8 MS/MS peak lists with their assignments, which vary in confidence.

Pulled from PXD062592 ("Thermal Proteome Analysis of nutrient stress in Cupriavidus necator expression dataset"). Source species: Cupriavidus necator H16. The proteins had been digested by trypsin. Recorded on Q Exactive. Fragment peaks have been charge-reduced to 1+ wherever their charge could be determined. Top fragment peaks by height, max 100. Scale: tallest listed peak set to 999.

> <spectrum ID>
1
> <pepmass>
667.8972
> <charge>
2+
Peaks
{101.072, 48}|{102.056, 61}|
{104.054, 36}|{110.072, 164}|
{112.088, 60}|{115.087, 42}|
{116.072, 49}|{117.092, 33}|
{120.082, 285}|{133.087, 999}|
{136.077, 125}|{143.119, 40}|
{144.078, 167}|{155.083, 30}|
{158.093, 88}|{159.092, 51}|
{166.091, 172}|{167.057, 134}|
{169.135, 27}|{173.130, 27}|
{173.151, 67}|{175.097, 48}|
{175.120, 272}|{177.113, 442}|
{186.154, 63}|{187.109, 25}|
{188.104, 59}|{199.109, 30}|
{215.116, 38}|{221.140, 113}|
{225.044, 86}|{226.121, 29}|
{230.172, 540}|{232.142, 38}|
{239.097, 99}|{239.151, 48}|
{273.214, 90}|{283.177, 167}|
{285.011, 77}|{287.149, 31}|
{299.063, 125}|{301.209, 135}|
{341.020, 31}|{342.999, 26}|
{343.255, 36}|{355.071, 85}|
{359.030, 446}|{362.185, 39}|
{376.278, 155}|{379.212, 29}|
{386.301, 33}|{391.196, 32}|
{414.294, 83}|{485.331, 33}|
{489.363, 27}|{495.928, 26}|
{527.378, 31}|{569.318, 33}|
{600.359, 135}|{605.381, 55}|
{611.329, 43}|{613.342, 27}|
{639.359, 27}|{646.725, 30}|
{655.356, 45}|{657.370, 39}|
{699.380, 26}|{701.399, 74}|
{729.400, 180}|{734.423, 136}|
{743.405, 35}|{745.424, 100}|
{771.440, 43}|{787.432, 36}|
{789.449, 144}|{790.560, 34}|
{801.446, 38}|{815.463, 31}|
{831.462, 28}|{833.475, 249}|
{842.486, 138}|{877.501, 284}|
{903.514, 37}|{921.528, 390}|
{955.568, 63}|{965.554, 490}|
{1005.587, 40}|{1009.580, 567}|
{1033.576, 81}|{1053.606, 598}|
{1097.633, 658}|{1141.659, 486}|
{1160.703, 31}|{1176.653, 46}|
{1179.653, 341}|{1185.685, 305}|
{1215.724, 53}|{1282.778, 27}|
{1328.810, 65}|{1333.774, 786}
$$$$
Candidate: (+229.16)-ALADELLFGR with an M+1 precursor
P(correct): 90%
Mods: a TMT 6/10/11-plex tag on the N-terminus | Monoisotopic mass: 1332.7604 Da | Protein: ATP-dependent Clp protease ATP-binding subunit ClpA (clpA, Q0K794) | Protein positions: 716-725 | Order taken from the database: none
Ions assigned: 102.056 imm E | 112.088 imm R-17 | 120.082 imm F | 158.093 y1-17 | 175.120 y1 | 215.116 y2-17 | 230.172 intact tag | 232.142 y2 | 273.214 a1 | 301.209 b1 | 362.185 y3-17 | 379.212 y3 | 386.301 a2 | 414.294 b2 | 485.331 b3 | 600.359 b4 | 605.381 y5 | 729.400 b5 | 734.423 y6 | 842.486 b6 | 955.568 b7 | 1033.576 y9 | 1141.659 b9-18 | 1333.774 prec

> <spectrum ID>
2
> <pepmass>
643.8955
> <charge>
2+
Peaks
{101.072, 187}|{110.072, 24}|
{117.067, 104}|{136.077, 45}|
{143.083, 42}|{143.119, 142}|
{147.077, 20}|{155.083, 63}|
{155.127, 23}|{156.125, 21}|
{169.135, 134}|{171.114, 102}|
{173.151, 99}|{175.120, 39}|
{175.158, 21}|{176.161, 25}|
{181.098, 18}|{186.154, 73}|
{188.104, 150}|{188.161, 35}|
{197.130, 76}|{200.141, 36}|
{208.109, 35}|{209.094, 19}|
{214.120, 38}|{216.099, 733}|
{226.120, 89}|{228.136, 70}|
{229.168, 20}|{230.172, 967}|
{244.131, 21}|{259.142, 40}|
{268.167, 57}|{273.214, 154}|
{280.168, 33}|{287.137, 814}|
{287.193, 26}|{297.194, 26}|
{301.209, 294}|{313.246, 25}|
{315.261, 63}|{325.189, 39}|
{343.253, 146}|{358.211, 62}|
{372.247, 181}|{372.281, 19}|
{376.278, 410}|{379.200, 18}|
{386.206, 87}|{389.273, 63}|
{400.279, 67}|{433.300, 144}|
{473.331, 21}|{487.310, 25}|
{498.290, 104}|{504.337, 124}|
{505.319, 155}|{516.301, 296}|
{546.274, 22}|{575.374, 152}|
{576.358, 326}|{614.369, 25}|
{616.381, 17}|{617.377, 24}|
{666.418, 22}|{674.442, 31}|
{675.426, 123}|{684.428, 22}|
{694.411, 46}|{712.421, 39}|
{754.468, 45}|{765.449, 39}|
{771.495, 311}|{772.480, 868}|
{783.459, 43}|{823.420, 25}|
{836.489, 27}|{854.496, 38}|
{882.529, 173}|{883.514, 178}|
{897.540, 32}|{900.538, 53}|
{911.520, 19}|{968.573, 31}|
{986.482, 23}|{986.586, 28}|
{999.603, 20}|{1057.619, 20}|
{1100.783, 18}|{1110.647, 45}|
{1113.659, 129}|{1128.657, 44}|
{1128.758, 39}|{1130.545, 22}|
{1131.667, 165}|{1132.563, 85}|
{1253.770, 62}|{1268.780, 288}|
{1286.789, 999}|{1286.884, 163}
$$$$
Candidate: no peptide assigned

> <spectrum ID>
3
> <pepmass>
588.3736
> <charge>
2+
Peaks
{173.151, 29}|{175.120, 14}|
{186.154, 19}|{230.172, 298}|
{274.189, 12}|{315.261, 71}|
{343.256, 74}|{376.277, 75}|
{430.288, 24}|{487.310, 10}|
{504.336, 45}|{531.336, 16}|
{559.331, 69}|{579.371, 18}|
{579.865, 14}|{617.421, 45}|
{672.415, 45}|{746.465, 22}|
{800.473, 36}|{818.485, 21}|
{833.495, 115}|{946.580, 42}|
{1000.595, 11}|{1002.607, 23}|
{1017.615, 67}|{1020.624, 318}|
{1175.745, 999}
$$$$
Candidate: (+229.16)-IESLGAK(+229.16)
P(correct): 80%
Could also be: (+229.16)-ISELGAK(+229.16), 15%
The peaks leave doubt about the order of one residue pair.
Ions assigned, taking the likeliest candidate: 230.172 intact tag | 315.261 a1 | 343.256 b1 | 376.277 y1 | 430.288 y2-17 | 487.310 y3-17 | 504.336 y3 | 531.336 a3 | 559.331 b3 | 579.371 prec-18^2+ | 579.865 prec-17^2+ | 617.421 y4 | 672.415 b4 | 800.473 b6 | 833.495 y6 | 1175.745 prec

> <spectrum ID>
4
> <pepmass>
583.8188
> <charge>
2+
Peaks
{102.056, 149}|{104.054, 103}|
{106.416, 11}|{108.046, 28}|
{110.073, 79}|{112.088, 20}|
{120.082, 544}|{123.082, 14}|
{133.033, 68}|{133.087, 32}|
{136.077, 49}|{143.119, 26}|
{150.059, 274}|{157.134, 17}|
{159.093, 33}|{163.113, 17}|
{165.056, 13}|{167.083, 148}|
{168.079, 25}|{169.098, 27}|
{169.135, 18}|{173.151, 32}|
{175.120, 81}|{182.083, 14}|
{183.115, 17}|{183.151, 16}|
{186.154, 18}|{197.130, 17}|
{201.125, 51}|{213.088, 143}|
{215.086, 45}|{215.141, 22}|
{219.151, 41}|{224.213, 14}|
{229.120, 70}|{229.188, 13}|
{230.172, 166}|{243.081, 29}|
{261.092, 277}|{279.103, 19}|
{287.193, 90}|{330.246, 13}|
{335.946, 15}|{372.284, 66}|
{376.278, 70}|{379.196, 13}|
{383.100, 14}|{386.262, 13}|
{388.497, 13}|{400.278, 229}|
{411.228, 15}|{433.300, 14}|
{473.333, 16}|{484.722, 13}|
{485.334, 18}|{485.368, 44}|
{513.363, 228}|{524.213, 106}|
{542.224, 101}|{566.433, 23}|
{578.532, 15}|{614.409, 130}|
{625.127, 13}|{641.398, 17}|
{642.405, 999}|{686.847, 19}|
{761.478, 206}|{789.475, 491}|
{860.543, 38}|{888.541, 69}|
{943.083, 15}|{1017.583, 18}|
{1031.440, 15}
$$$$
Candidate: (+229.16)-GLLEFVEM
P(correct): 99%
Mods: a TMT 6/10/11-plex tag on the N-terminus | Monoisotopic mass: 1165.6256 Da | Protein: Serine protein kinase (prkA, Q0K3C7) | Protein positions: 253-260 | Order taken from the database: none
Ions assigned: 102.056 imm E | 104.054 imm M | 120.082 imm F | 150.059 y1 | 201.125 internal-VE-28 | 229.120 internal-VE | 230.172 intact tag | 261.092 y2-18 | 279.103 y2 | 287.193 b1 | 372.284 a2 | 400.278 b2 | 485.368 a3 | 513.363 b3 | 614.409 a4 | 642.405 b4 | 761.478 a5 | 789.475 b5 | 860.543 a6 | 888.541 b6 | 1017.583 b7

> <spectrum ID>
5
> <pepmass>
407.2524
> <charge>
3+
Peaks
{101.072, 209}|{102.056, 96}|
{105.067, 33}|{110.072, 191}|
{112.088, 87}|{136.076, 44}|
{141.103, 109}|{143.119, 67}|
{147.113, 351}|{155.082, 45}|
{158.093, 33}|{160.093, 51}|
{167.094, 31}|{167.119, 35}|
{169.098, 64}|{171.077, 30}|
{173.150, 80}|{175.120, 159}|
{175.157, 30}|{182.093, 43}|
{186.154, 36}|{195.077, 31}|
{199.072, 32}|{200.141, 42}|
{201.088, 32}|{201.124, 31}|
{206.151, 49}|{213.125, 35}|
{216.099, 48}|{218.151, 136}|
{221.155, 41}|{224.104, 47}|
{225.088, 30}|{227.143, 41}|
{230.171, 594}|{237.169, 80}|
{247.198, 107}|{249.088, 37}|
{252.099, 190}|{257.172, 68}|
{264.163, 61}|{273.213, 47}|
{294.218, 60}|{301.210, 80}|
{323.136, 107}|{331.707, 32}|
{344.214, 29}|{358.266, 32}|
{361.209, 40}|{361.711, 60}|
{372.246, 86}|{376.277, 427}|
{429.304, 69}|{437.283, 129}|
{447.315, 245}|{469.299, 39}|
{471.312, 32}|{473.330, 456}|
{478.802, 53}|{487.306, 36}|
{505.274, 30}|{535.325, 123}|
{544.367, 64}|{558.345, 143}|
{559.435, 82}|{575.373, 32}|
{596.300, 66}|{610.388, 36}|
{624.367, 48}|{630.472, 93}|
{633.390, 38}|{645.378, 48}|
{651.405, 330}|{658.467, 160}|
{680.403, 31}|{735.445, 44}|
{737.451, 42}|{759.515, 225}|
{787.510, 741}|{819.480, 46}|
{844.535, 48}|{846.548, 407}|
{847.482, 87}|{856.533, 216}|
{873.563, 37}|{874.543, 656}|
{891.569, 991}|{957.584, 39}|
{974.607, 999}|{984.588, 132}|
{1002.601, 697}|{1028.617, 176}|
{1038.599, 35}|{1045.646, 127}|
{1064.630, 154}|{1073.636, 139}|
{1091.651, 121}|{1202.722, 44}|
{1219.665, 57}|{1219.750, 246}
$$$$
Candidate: K(+229.16)AESQAK(+229.16)
P(correct): 70%
Ions assigned: 101.072 imm Q | 102.056 imm E | 206.151 b2-18^2+ | 230.171 intact tag | 331.707 y4^2+ | 358.266 y1-18 | 376.277 y1 | 429.304 b2 | 447.315 y2 | 558.345 b3 | 575.373 y3 | 645.378 b4 | 1219.750 prec

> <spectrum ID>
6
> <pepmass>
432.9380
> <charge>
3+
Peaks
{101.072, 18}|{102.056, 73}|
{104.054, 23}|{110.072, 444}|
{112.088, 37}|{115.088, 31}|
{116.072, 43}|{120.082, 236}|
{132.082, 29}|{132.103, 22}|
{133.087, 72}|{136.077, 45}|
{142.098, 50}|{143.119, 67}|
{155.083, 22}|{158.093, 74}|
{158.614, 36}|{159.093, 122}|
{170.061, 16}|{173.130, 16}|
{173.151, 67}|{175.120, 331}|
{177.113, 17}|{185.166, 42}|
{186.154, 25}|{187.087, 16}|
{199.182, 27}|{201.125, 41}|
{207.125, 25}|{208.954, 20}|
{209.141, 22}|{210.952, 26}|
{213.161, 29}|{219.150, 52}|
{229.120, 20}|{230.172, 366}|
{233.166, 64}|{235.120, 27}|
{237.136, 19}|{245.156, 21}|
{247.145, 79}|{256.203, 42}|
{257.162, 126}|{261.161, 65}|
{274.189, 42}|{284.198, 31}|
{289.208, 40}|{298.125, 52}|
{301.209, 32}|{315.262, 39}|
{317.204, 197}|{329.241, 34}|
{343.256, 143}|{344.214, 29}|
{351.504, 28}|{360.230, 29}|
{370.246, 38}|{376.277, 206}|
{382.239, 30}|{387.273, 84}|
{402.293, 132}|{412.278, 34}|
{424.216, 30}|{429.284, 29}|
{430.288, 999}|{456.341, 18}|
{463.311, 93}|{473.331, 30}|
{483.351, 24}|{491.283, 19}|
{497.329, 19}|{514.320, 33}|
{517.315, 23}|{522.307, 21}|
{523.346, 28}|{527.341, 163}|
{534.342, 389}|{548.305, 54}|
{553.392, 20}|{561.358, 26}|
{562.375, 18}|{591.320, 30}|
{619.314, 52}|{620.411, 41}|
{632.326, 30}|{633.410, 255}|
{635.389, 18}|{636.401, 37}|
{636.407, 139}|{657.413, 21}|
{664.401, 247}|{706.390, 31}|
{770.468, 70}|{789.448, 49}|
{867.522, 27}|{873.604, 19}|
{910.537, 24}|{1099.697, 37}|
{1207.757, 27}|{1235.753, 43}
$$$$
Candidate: (+229.16)-SLPHVFIVR
P(correct): 99%
Mods: a TMT 6/10/11-plex tag on the N-terminus | Monoisotopic mass: 1295.7917 Da | Protein: Nuclear transport factor 2 family protein (H16_B1338, Q0K1J6) | Protein positions: 102-110 | Order taken from the database: none
Ions assigned: 110.072 imm H | 112.088 imm R-17 | 120.082 imm F | 158.093 y1-17 | 175.120 y1 | 185.166 internal-IV-28 | 207.125 internal-PH-28 | 209.141 internal-HV-28 | 213.161 internal-IV | 219.150 internal-VF-28 | 230.172 intact tag | 233.166 internal-FI-28 | 235.120 internal-PH | 237.136 internal-HV | 247.145 internal-VF | 257.162 y2-17 | 261.161 internal-FI | 274.189 y2 | 289.208 a1 | 317.204 b1 | 360.230 internal-VFI | 370.246 y3-17 | 382.239 b5^2+ | 387.273 y3 | 402.293 a2 | 412.278 b2-18 | 430.288 b2 | 517.315 y4-17 | 527.341 b3 | 534.342 y4 | 633.410 y5 | 636.407 a4 | 664.401 b4 | 770.468 y6 | 867.522 y7 | 910.537 b6

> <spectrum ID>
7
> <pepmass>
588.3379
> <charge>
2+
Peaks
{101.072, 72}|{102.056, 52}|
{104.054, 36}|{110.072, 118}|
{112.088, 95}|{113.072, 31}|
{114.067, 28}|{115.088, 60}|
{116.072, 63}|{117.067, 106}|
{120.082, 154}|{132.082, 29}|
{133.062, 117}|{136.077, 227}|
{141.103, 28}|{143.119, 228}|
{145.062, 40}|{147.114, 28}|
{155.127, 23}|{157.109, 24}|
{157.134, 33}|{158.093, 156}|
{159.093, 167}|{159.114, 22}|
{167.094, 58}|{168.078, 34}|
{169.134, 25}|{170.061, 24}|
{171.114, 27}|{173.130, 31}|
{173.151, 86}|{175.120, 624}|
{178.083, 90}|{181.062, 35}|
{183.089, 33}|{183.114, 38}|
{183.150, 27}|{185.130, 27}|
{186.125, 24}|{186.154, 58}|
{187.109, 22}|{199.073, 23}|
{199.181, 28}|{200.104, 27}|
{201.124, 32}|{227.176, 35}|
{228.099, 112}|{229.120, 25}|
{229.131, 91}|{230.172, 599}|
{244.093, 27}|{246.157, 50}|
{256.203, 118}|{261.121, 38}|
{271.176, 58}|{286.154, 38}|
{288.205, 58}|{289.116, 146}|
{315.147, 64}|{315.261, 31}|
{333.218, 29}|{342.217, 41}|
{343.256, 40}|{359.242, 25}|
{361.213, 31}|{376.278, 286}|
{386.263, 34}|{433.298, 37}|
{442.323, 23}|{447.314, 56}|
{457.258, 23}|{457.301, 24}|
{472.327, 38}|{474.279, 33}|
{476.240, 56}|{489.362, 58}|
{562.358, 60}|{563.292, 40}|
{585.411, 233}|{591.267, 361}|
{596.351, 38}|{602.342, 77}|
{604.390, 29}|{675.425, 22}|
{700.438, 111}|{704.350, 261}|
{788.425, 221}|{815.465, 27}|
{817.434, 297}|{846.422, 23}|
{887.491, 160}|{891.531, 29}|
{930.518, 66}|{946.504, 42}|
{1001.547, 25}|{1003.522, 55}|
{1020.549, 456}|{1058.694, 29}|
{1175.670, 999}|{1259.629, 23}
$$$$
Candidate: (+229.16)-MDDLLLAR
P(correct): 99%
Mods: a TMT 6/10/11-plex tag on the N-terminus | Monoisotopic mass: 1174.6583 Da | Protein: Conserved hypothetical membrane protein (H16_B0060, Q0K558) | Protein positions: 19-26 | Order taken from the database: none
Ions assigned: 104.054 imm M | 112.088 imm R-17 | 157.109 y1-18 | 158.093 y1-17 | 175.120 y1 | 229.131 y2-17 | 230.172 intact tag | 246.157 y2 | 333.218 a1 | 342.217 y3-17 | 359.242 y3 | 361.213 b1 | 472.327 y4 | 476.240 b2 | 585.411 y5 | 591.267 b3 | 700.438 y6 | 704.350 b4 | 815.465 y7 | 817.434 b5 | 930.518 b6 | 1175.670 prec

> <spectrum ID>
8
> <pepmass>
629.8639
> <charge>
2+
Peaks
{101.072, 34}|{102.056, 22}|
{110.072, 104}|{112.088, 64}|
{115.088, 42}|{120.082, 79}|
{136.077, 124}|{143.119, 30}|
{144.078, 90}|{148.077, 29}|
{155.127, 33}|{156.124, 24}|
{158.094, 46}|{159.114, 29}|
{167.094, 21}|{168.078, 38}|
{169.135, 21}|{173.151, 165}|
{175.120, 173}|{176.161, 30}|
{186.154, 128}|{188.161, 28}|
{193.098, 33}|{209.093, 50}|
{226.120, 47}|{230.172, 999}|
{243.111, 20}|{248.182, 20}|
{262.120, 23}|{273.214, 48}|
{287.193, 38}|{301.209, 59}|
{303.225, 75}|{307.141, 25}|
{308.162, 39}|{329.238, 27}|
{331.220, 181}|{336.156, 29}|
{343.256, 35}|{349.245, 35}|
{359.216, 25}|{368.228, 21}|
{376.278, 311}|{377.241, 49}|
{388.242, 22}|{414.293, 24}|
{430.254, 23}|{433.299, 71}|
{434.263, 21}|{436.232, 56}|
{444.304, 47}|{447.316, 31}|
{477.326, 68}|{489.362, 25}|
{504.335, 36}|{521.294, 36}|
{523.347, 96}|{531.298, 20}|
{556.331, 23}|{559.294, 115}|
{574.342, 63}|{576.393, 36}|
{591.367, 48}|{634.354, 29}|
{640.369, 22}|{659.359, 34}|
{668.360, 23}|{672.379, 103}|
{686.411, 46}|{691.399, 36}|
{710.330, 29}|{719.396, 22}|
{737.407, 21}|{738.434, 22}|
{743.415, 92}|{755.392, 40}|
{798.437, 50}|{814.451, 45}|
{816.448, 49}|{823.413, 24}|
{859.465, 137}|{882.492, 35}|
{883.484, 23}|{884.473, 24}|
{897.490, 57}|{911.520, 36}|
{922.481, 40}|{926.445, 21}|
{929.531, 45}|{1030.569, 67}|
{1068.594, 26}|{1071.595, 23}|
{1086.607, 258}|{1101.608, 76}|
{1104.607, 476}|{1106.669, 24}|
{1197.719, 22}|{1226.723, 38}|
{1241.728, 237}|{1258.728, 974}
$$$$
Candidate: (+229.16)-FGSFSAGK(+229.16)
P(correct): 90%
Mods: a TMT 6/10/11-plex tag on the N-terminus and a TMT 6/10/11-plex tag on K8 | Monoisotopic mass: 1257.7123 Da | Protein: DNA-binding protein HU family (hupB3, Q0K1U9) | Protein positions: 47-54 | Order taken from the database: none
Ions assigned: 120.082 imm F | 230.172 intact tag | 349.245 a1 | 376.278 y1 | 377.241 b1 | 433.299 y2 | 434.263 b2 | 504.335 y3 | 521.294 b3 | 574.342 y4-17 | 591.367 y4 | 640.369 a4 | 668.360 b4 | 738.434 y5 | 755.392 b5 | 882.492 y7 | 1258.728 prec